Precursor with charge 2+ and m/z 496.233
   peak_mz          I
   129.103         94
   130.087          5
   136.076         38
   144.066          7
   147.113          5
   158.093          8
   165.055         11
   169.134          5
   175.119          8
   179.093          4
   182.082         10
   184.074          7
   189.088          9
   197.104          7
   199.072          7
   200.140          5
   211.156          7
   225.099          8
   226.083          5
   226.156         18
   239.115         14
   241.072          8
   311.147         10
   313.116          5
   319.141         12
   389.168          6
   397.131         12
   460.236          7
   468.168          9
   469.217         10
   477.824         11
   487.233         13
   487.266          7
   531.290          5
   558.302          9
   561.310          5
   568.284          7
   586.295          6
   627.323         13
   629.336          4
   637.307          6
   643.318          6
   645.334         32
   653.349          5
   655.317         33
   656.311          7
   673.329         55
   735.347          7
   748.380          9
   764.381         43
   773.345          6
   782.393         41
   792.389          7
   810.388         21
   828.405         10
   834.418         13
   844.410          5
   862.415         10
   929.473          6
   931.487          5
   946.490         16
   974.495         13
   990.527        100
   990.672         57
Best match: ENSRVSHY, 0.99
Mods: none | Theoretical neutral mass: 990.4519 Da | Share of listed intensity explained: 34% | Bond coverage: 5 of 7 | Neutral mass: 990.451 Da | Stretches of unproven order: S3-V5
Peaks accounted for:
136.08 → imm Y
182.08 → y1
226.08 → b2-H2O
313.12 → b3-H2O
319.14 → y2
469.22 → b4-H2O
487.23 → y4-H2O
558.30 → a5
568.28 → b5-H2O
586.30 → b5
645.33 → a6
655.32 → b6-H2O
673.33 → b6
748.38 → y6
782.39 → a7
810.39 → b7
844.41 → y7-H2O
862.42 → y7

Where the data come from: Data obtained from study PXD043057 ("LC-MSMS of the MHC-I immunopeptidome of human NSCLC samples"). The sample was obtained from Homo sapiens. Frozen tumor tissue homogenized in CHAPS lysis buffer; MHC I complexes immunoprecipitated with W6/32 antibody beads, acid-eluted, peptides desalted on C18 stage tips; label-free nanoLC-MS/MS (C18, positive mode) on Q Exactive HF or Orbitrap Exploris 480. The sample: material: lung tumor tissue; clinical group: non-small cell lung carcinoma; extract: MHC class I immunoprecipitation (W6/32), eluted peptides. The peptides were not produced by a protease digestion step.